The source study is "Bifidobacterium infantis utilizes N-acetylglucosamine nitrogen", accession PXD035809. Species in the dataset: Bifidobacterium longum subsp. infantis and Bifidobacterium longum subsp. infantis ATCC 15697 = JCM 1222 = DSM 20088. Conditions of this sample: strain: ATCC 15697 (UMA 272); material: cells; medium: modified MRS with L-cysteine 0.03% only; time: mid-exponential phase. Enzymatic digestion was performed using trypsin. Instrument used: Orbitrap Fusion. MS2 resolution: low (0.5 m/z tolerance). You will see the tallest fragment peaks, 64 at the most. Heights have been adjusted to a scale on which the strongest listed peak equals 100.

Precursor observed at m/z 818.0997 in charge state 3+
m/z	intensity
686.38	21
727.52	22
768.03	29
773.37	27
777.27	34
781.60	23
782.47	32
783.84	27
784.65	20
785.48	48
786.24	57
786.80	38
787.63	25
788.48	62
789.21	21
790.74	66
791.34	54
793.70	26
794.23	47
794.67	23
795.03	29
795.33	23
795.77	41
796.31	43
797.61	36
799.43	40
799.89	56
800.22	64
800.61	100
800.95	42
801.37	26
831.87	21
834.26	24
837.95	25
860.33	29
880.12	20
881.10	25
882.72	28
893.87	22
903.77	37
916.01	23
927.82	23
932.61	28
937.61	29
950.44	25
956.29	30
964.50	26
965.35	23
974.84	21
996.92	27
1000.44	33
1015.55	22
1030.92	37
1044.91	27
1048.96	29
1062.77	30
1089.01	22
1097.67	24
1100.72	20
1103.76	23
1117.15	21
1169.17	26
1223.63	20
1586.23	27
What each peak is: y(9) or b(9) (1000.44) | b(7) (773.37) | b(14)^2 (783.84) | b(10) (1097.67) | b(6) (686.38)
Possible sequences:
* (pyro)-QLLANYSQVPQNLIEAIVDANR, 50%
* something unlisted, 50%
Neutral mass: 2451.277 Da